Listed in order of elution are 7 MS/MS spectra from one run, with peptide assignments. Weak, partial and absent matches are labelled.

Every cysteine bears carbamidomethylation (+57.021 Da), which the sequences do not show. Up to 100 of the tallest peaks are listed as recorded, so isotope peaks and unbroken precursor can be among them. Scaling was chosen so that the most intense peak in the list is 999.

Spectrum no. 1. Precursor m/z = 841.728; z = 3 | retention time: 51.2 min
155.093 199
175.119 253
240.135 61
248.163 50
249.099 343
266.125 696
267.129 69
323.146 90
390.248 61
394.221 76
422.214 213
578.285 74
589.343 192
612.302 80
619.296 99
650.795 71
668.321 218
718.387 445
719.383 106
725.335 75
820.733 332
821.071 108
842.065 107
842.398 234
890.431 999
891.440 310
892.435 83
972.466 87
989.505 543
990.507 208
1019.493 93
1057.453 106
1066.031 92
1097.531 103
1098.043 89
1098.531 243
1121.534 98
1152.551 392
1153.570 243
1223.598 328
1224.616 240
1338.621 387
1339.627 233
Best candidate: HQGVM[Oxidation]VGM[Oxidation]GQKDAYVGDEAQSKR
Estimated confidence: 99%
Competing matches: nothing close
Modified residues: oxidation on M5 and oxidation on M8
Monoisotopic mass: 2522.1642 Da
Matched intensity: 71%
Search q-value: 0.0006
Neutral mass: 2522.162 Da
Order taken from the database: H1-Q2, M5-V6, M8-Q10, G16-D17, A19-Q20, S21-K22
Fragment ions: 890.43 (y8) | 266.13 (b2) | 989.51 (y9) | 718.39 (y6) | 1152.55 (y10) | 1338.62 (y12) | 249.10 (b2-NH3) | 1223.60 (y11) | 891.44 (y8+i) | 175.12 (y1) | 1339.63 (y12+i) | 668.32 (b6) | 422.21 (b4) | 990.51 (y9+i) | 589.34 (y5) | 1057.45 (b10) | 323.15 (b3) | 972.47 (y9-NH3) | 612.30 (y11^2) | 394.22 (a4) | 725.34 (b7) | 650.80 (b12^2) | 267.13 (b2+i) | 390.25 (y3)

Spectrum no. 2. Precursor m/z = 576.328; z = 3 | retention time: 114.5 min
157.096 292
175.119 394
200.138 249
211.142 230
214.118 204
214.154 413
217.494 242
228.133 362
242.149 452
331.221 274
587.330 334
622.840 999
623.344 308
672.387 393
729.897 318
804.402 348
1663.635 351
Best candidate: GVLNVAAVKAPGFGDRR
Estimated confidence: 90%
Competing matches: nothing close
Modified residues: none
Monoisotopic mass: 1725.9638 Da
Matched intensity: 75%
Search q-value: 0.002
Neutral mass: 1725.962 Da
Order taken from the database: G1-V2, L3-N4, A7-A10, P11-D15
Fragment ions: 622.84 (y12^2) | 242.15 (internal-VAA) | 175.12 (y1) | 672.39 (y13^2) | 228.13 (internal-LN) | 804.40 (y7) | 587.33 (y11^2) | 623.34 (y12^2+i) | 157.10 (b2) | 331.22 (y2) | 200.14 (internal-KA) | 214.12 (internal-NV)

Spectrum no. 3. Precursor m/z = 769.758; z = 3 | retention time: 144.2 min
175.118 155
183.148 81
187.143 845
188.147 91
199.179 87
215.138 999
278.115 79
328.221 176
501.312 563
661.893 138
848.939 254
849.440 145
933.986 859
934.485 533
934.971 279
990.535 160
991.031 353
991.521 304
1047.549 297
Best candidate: TLLIGLGENPDREGLLDTPKR
Estimated confidence: 90%
Competing matches: nothing close
Modified residues: none
Monoisotopic mass: 2306.2594 Da
Matched intensity: 80%
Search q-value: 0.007
Neutral mass: 2306.252 Da
Order taken from the database: T1-L2, G5-L6, G7-D17, T18-K20
Fragment ions: 215.14 (b2) | 933.99 (y17^2) | 187.14 (a2) | 501.31 (y4) | 934.49 (y17^2+i) | 991.03 (y18^2+i) | 848.94 (y15^2) | 328.22 (b3) | 990.54 (y18^2) | 175.12 (y1) | 849.44 (y15^2+i) | 188.15 (a2+i)

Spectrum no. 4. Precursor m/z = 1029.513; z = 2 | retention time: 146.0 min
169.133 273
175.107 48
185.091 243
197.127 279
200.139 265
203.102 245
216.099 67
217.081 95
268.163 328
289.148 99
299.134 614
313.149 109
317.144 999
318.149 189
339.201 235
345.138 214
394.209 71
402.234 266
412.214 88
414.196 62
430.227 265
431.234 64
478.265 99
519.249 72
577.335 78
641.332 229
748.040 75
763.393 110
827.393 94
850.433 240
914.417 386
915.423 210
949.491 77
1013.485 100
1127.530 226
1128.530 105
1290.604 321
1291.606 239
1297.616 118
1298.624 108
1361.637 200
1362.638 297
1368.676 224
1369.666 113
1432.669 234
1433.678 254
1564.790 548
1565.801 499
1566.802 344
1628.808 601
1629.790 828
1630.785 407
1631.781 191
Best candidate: TTNLPVAAYNVSGEYAM[Oxidation]IK
Estimated confidence: 99%
Competing matches: nothing close
Modified residues: oxidation on M17
Monoisotopic mass: 2057.0139 Da
Matched intensity: 77%
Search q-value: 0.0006
Neutral mass: 2057.011 Da
Order taken from the database: P5-V6, G13-E14, A16-K19
Fragment ions: 317.14 (b3) | 299.13 (b3-H2O) | 1628.81 (y15) | 1564.79 (y15-CH4SO) | 1565.80 (y15-CH4SO+i) | 914.42 (y8) | 1566.80 (y15-CH4SO+2i) | 268.16 (internal-PVA) | 1290.60 (y11) | 1362.64 (y12+i) | 197.13 (internal-PV) | 169.13 (internal-PV-CO) | 402.23 (a4) | 430.23 (b4) | 1433.68 (y13+i) | 203.10 (b2) | 185.09 (b2-H2O) | 1291.61 (y11+i) | 339.20 (internal-PVAA) | 1432.67 (y13) | 641.33 (y5) | 1127.53 (y10) | 1368.68 (y13-CH4SO) | 915.42 (y8+i) | 1361.64 (y12) | 318.15 (b3+i) | 763.39 (y7-CH4SO) | 1128.53 (y10+i) | 1013.49 (y9) | 478.27 (y4) | 289.15 (a3) | 827.39 (y7) | 412.21 (b4-H2O) | 577.34 (y5-CH4SO) | 949.49 (y9-CH4SO) | 216.10 (internal-TN) | 431.23 (b4+i) | 175.11 (a2)

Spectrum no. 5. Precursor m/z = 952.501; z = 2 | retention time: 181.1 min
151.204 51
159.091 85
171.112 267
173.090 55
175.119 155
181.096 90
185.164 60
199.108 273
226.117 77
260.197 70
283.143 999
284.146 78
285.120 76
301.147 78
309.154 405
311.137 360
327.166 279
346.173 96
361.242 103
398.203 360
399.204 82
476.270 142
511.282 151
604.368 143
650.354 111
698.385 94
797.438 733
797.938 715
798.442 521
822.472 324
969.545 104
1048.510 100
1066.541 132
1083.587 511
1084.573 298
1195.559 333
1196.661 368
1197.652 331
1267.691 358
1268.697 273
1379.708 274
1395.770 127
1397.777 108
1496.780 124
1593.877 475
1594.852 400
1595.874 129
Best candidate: YFPTQALNFAFKDTIK
Estimated confidence: 99%
Competing matches: nothing close
Modified residues: none
Monoisotopic mass: 1902.9880 Da
Matched intensity: 74%
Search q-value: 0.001
Neutral mass: 1902.987 Da
Order taken from the database: Y1-F2, P3-T4, A10-F11, I15-K16
Fragment ions: 283.14 (a2) | 797.44 (y14^2) | 797.94 (y14^2+i) | 798.44 (y14^2+2i) | 1083.59 (y9) | 1593.88 (y14) | 309.15 (internal-PTQ-H2O) | 1196.66 (y10) | 398.20 (internal-PTQA) | 311.14 (b2) | 1267.69 (y11) | 822.47 (y7) | 327.17 (internal-PTQ) | 199.11 (internal-PT) | 1268.70 (y11+i) | 171.11 (internal-PT-CO) | 604.37 (y5) | 476.27 (y4) | 1066.54 (y9-NH3) | 1395.77 (y12) | 969.55 (y8) | 361.24 (y3) | 346.17 (internal-FPT) | 698.39 (y12^2) | 181.10 (internal-PT-H2O) | 399.20 (internal-PTQA+i) | 284.15 (a2+i) | 260.20 (y2)

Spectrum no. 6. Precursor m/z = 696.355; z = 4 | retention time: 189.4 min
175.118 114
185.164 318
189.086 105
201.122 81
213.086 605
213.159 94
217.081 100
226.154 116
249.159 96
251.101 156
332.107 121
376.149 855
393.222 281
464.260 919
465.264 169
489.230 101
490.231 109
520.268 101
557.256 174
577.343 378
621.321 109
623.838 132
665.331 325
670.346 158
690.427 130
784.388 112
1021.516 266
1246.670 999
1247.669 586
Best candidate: DYKLTYYTPDYIPKDTDLLAAFR
Estimated confidence: 90%
Competing matches: nothing close
Modified residues: none
Monoisotopic mass: 2781.3901 Da
Matched intensity: 85%
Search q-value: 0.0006
Neutral mass: 2781.391 Da
Order taken from the database: D1-L4, Y7-I12, P13-K14, D15-D17, A21-F22
Fragment ions: 1246.67 (y11) | 464.26 (y4) | 376.15 (internal-PDY) | 213.09 (internal-PD) | 1247.67 (y11+i) | 577.34 (y5) | 393.22 (y3) | 1021.52 (y9) | 557.26 (internal-PKDTD) | 465.26 (y4+i) | 251.10 (a2) | 623.84 (y11^2) | 690.43 (y6) | 332.11 (internal-DTD) | 226.15 (internal-PK) | 175.12 (y1) | 784.39 (b6) | 621.32 (b5) | 189.09 (internal-DT-CO) | 489.23 (internal-PDYI) | 520.27 (b4) | 217.08 (internal-DT)

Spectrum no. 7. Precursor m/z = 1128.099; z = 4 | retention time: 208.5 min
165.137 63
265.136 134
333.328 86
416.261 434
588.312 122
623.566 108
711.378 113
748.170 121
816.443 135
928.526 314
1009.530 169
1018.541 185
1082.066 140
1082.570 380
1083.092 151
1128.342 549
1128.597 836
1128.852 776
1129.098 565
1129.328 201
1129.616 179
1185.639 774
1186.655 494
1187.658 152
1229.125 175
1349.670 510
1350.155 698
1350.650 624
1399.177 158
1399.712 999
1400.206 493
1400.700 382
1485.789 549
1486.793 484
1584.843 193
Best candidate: [Acetyl]-VSIRPDEISQIIRDQIEQYEQDVKVSNVGTVLQVGDGIAR
Estimated confidence: 60%
Competing matches: other 40%
Neutral mass: 4508.367 Da
Fragment ions: 1185.64 (y12) | 1485.79 (y15) | 1349.67 (b22^2) | 1486.79 (y15+i) | 416.26 (y4) | 928.53 (y9) | 1584.84 (y16) | 1229.13 (y23-H2O^2) | 1009.53 (b17-NH3^2) | 1399.18 (b23^2) | 1082.07 (b18^2) | 588.31 (y6)

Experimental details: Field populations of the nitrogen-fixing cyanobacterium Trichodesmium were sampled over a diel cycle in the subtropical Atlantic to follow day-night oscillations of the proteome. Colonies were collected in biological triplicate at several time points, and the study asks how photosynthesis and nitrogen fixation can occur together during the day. Conditions of this sample: organism: Trichodesmium; material: colonies of mixed morphology; setting: open ocean surface, subtropical Atlantic; extract: SDS protein extract, tryptic digest. Proteolytic enzyme: trypsin. Tandem mass spectra were obtained on Q Exactive HF.